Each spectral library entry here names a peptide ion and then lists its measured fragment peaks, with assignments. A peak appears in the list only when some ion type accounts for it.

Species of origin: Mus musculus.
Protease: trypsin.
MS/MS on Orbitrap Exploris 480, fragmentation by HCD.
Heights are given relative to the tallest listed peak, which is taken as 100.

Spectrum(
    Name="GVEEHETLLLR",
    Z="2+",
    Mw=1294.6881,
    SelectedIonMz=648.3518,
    mz=np.array([157.097,175.120,259.094,267.112,271.178,286.140,288.204,401.293,415.190,432.261,441.263,496.781,505.787,514.375,524.247,552.238,561.297,570.310,615.419,619.841,639.343,681.289,726.456,744.460,877.410,881.523,1010.557,1139.587]),
    rel_int=np.array([30,19,13,14,7,19,12,11,8,7,65,19,13,12,24,10,43,39,71,10,23,15,12,100,8,91,44,33]),
    label=["b2","y1","EE internal","EH internal","y2-17","b3","y2","y3","b4","y7-18^2","y7^2","y8-18^2","y8^2","y4","a5","b5","b10^2","y9^2","y5","y10^2","parent-18^2","b6","y6-18","y6","b8-18","y7","y8","y9"]
)
How sure: very high